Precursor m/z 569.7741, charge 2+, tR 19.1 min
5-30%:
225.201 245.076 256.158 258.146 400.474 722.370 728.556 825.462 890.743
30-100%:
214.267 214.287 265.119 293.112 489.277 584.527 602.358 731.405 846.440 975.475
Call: YEDEINK[Lactyl]R (confidence 0.75) or anything else (confidence 0.25)
Precursor neutral mass: 1137.534 Da
Peak annotations:
mz,ion
846.44,y6
265.12,a2
731.41,y5
489.28,y3
975.48,y7
602.36,y4
293.11,b2
245.08,int(ED)

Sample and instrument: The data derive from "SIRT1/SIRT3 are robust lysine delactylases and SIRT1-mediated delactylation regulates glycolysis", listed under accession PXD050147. organism=Homo sapiens. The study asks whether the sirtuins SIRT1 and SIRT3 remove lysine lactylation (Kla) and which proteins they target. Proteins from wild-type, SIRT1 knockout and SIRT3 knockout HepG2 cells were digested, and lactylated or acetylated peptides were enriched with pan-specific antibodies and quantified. The sample: strain: HepG2; material: cells; health: hepatoblastoma; genotype: wild type; extract: lysine lactylation peptide enrichment (pan anti-Kla). Digestion was done with trypsin. The instrument was Q Exactive HF, and the fragmentation method was HCD.